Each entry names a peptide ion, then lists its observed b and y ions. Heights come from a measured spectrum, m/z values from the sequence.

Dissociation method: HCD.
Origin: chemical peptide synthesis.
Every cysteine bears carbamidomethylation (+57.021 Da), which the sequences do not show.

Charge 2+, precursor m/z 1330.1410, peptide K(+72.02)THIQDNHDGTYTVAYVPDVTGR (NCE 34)
	(175.1190 10) "y1"
	(232.1404 5) "y2"
	(333.1881 11) "y3"
	(432.2565 48) "y4"
	(439.2299 40) "b3"
	(547.2834 5) "y5"
	(552.3140 16) "b4"
	(644.3362 100) "y6"
	(680.3726 12) "b5"
	(743.4046 22) "y7"
	(795.3995 18) "b6"
	(877.4106 6) "b15++"
	(906.4680 13) "y8"
	(909.4424 7) "b7"
	(977.5051 35) "y9"
	(1046.5013 7) "b8"
	(1076.5735 10) "y10"
	(1161.5283 16) "b9"
	(1177.6212 11) "y11"
	(1179.5591 7) "y21++"
	(1319.5974 4) "b11"
	(1340.6844 7) "y12"
	(1441.7322 4) "y13"
	(1498.7537 28) "y14"
	(1613.7805 15) "y15"
	(1682.7769 5) "b14"
	(1750.8395 5) "y16"
	(1864.8824 8) "y17"

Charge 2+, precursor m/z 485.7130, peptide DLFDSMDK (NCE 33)
	(147.1128 63) "y1"
	(229.1183 38) "b2"
	(262.1397 53) "y2"
	(393.1802 26) "y3"
	(480.2122 64) "y4"
	(595.2392 65) "y5"
	(742.3076 100) "y6"

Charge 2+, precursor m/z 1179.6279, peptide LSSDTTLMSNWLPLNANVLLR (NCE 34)
	(175.1190 11) "y1"
	(201.1234 3) "b2"
	(288.2030 3) "y2"
	(401.2871 5) "y3"
	(403.1823 3) "b4"
	(500.3555 2) "y4"
	(504.2300 1) "b5"
	(605.2777 4) "b6"
	(614.3984 3) "y5"
	(685.4355 6) "y6"
	(718.3618 2) "b7"
	(799.4785 6) "y7"
	(849.4022 1) "b8"
	(912.5625 3) "y8"
	(1009.6153 100) "y9"
	(1122.6993 29) "y10"
	(1308.7787 18) "y11"
	(1422.8217 12) "y12"
	(1509.8536 27) "y13"
	(1640.8942 18) "y14"
	(1753.9781 5) "y15"
	(1855.0259 2) "y16"

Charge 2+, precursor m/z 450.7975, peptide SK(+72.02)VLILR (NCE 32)
	(175.1190 26) "y1"
	(288.1554 50) "b2"
	(288.2030 11) "y2"
	(307.1996 1) "b5++"
	(307.2234 1) "y5++"
	(387.2238 17) "b3"
	(401.2871 14) "y3"
	(407.2815 6) "y6++"
	(500.3079 2) "b4"
	(514.3712 52) "y4"
	(613.3920 1) "b5"
	(613.4396 100) "y5"
	(726.4760 1) "b6"
	(813.5557 4) "y6"

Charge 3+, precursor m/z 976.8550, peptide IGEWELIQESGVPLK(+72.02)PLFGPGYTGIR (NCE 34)
	(171.1128 1) "b2"
	(175.1190 5) "y1"
	(288.2030 1) "y2"
	(300.1554 3) "b3"
	(345.2245 2) "y3"
	(382.2085 2) "y7++"
	(446.2722 3) "y4"
	(486.2347 1) "b4"
	(589.3218 2) "y11++"
	(609.3355 1) "y5"
	(615.2773 10) "b5"
	(666.3569 2) "y6"
	(689.3799 3) "y12++"
	(728.3614 13) "b6"
	(763.4097 16) "y7"
	(820.4312 30) "y8"
	(841.4454 7) "b7"
	(967.4996 25) "y9"
	(969.5040 6) "b8"
	(1080.5836 7) "y10"
	(1098.5466 2) "b9"
	(1160.6149 5) "b21++"
	(1177.6365 100) "y11"
	(1242.6001 2) "b11"
	(1341.6685 3) "b12"
	(1377.7231 5) "b25++"
	(1377.7526 5) "y12"
	(1490.8365 1) "y13"
	(1587.8893 8) "y14"

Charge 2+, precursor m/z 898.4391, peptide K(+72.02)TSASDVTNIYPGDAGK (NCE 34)
	(147.1128 7) "y1"
	(204.1343 4) "y2"
	(275.1714 10) "y3"
	(302.1711 19) "b2"
	(389.2031 10) "b3"
	(390.1983 3) "y4"
	(447.2198 4) "y5"
	(460.2402 4) "b4"
	(544.2725 100) "y6"
	(545.2748 18) "b10++"
	(662.2991 3) "b6"
	(707.3359 33) "y7"
	(820.4199 3) "y8"
	(934.4629 5) "y9"
	(1035.5105 14) "y10"
	(1089.5422 4) "b10"
	(1134.5790 3) "y11"
	(1249.6060 5) "y12"
	(1336.6379 4) "y13"
	(1494.7070 8) "y15"
	(1595.7548 3) "y16"

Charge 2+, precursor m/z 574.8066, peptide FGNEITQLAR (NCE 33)
	(175.1190 20) "y1"
	(205.0972 17) "b2"
	(246.1561 12) "y2"
	(319.1401 18) "b3"
	(359.2401 13) "y3"
	(448.1827 13) "b4"
	(487.2987 15) "y4"
	(561.2667 1) "b5"
	(588.3464 100) "y5"
	(701.4304 58) "y6"
	(830.4730 28) "y7"
	(944.5160 19) "y8"
	(1001.5374 39) "y9"

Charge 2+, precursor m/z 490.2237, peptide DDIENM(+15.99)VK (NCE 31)
	(147.1128 37) "y1"
	(231.0612 54) "b2"
	(246.1812 15) "y2"
	(344.1452 7) "b3"
	(375.1967 6) "y6++"
	(393.2166 8) "y3"
	(507.2596 51) "y4"
	(636.3021 100) "y5"
	(734.2662 2) "b6"
	(749.3862 43) "y6"
	(864.4131 3) "y7"

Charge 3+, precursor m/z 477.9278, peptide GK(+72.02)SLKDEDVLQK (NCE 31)
	(138.0893 6) "y2++"
	(147.1128 100) "y1"
	(173.0921 34) "b3++"
	(244.1656 24) "y4++"
	(258.1448 60) "b2"
	(275.1714 10) "y2"
	(345.1768 10) "b3"
	(388.2554 7) "y3"
	(458.2609 4) "b4"
	(473.2298 3) "b8++"
	(487.3239 16) "y4"
	(487.7613 27) "y8++"
	(544.3033 3) "y9++"
	(579.3060 14) "b10++"
	(587.8193 55) "y10++"
	(602.3508 2) "y5"
	(731.3934 10) "y6"
	(830.4254 6) "b7"
	(846.4203 26) "y7"
	(945.4524 2) "b8"
	(974.5153 7) "y8"
	(1044.5208 2) "b9"

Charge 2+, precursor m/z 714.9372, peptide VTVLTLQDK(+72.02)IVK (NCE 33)
	(147.1128 22) "y1"
	(201.1234 44) "b2"
	(246.1812 9) "y2"
	(300.1918 12) "b3"
	(359.2653 7) "y3"
	(413.2758 5) "b4"
	(514.3235 3) "b5"
	(559.3813 17) "y4"
	(674.4083 18) "y5"
	(802.4669 37) "y6"
	(870.4931 4) "b8"
	(915.5510 42) "y7"
	(1016.5986 100) "y8"
	(1129.6827 59) "y9"
	(1228.7511 21) "y10"
	(1329.7988 5) "y11"